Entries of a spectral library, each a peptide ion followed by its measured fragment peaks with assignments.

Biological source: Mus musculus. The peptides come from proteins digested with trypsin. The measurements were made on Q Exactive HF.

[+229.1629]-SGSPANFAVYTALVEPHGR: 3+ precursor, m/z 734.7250
120.081 [0.975] immonium F
136.076 [0.224] immonium Y
175.119 [0.255] y1
188.160 [0.059]
195.088 [0.046] int(HG)
230.170 [0.470] cleaved tag
232.140 [0.070] y2
235.119 [0.188] int(PH)
247.108 [0.084]
265.661 [0.056]
279.658 [0.080]
283.140 [0.109] int(PAN)
288.203 [0.137]
301.244 [0.079]
309.167 [0.053]
315.176 [0.048]
318.145 [0.051]
319.151 [0.059]
329.238 [0.083]
352.173 [0.082] y3-NH3
359.213 [0.086]
362.157 [0.050]
372.198 [0.116]
376.276 [0.166]
433.260 [0.062] a3
437.219 [0.076]
443.245 [0.104] b3-H2O
445.732 [0.264]
449.226 [0.114] y4-NH3
458.280 [0.047]
461.256 [0.366] b3
466.252 [0.497] y4
472.737 [0.060]
481.250 [0.067]
483.238 [0.078]
500.265 [0.084]
529.318 [0.079]
590.407 [0.046]
595.294 [0.089] y5
601.351 [0.064] a5
619.324 [0.090]
628.387 [0.068]
629.346 [0.280] b5
694.363 [0.153] y6
715.395 [0.080] a6
743.388 [1.000] b6
807.447 [0.117] y7
838.377 [0.082]
849.418 [0.056]
850.423 [0.081]
862.462 [0.056] a7
869.529 [0.051]
870.533 [0.071]
878.484 [0.118] y8
890.458 [0.152] b7
909.416 [0.067]
921.459 [0.054]
961.493 [0.184] b8
979.531 [0.150] y9
1060.560 [0.075] b9
1140.627 [0.079]
1142.595 [0.129] y10
1311.733 [0.052]
1313.745 [0.050]
Match probability: 0.99

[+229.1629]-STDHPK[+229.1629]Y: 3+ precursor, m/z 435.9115
136.076 [0.102] immonium Y
158.093 [0.017]
165.055 [0.047]
173.150 [0.038]
175.119 [0.061]
175.156 [0.014]
176.160 [0.016]
182.081 [0.048] y1
186.153 [0.041]
188.160 [0.036]
190.061 [0.013]
211.715 [0.013]
211.721 [0.030]
214.165 [0.039]
225.098 [0.015]
229.167 [0.034]
230.170 [0.725] cleaved tag
232.141 [0.017]
235.119 [0.014] int(HP)
236.067 [0.029]
237.168 [0.013]
248.181 [0.019]
273.212 [0.036]
289.207 [0.024] a1
301.207 [0.021]
312.669 [0.065]
313.243 [0.038]
317.202 [0.081] b1
318.700 [0.016] y3++
320.238 [0.066]
321.241 [0.093]
321.674 [0.034]
330.270 [0.038]
335.671 [0.040] b4++
336.252 [0.021]
358.265 [0.018]
374.223 [0.021]
376.275 [0.101]
378.223 [0.014]
386.260 [0.327]
390.255 [0.029] a2
400.239 [0.025] b2-H2O
418.250 [0.093] b2
427.323 [0.020] int(PK[+229.1629]-CO)
455.318 [0.092] int(PK[+229.1629])
461.292 [0.117]
473.328 [0.086]
489.250 [0.035]
498.287 [0.018]
515.266 [0.036] b3-H2O
527.303 [0.025]
532.273 [0.050]
533.277 [1.000] b3
539.339 [0.267] y2
549.323 [0.021]
569.360 [0.017]
571.320 [0.013]
575.370 [0.014]
597.356 [0.016]
636.392 [0.217] y3
642.341 [0.073] a4
652.324 [0.025] b4-H2O
670.336 [0.073] b4
713.412 [0.015]
Match probability: 0.99

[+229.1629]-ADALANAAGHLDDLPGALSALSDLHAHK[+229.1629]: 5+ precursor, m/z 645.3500
120.081 [0.080]
136.076 [0.033]
155.082 [0.206] int(PG)
157.134 [0.069] int(AL-CO)
159.077 [0.033] int(SA)
167.093 [0.075] int(GH-CO)
173.129 [0.033] int(LS-CO)
175.119 [0.052]
183.113 [0.052] int(LS-H2O)
183.149 [0.032]
185.128 [0.041] int(AL)
195.088 [0.058] int(GH)
198.124 [0.037]
201.123 [0.044] int(LS)
209.103 [0.122] int(HA)
223.155 [0.041] int(HL-CO)
226.119 [0.175] int(PGA)
230.170 [0.263] cleaved tag
251.150 [0.091] int(HL)
254.150 [0.056] int(ALS-H2O)
272.160 [0.062] int(ALS)
298.140 [0.033]
322.188 [0.033] int(LHA)
361.219 [0.116] y4++
366.177 [0.047] int(HLD)
376.276 [0.478] y1
393.221 [0.042]
416.234 [0.149] b2
417.761 [0.106] y5++
453.210 [0.039] int(SDLH)
456.209 [0.033]
475.275 [0.058] y6++
481.204 [0.072] int(HLDD)
487.271 [0.148] b3
513.335 [0.559] y2
518.791 [0.175] y7++
524.247 [0.033]
538.225 [0.110]
547.301 [0.163]
561.299 [0.290] b10++
575.333 [0.146] y8++
584.372 [0.492] y3
600.356 [0.174] b4
603.843 [0.042]
609.262 [0.033]
610.851 [0.112] y9++
617.840 [0.102] b11++
654.367 [0.216] y10++
671.393 [0.159] b5
675.355 [0.176] b12++
721.431 [0.160] y4
723.862 [0.055] b13-H2O++
724.360 [0.116] b13-NH3++
732.868 [1.000] b13++
775.410 [0.080]
785.435 [0.143] b6
789.410 [0.290] b14++
795.400 [0.041]
834.514 [0.037] y5
856.472 [0.116] b7
866.447 [0.105] b16++
927.510 [0.162] b8
984.531 [0.246] b9
1036.575 [0.049] y7
Match probability: 0.99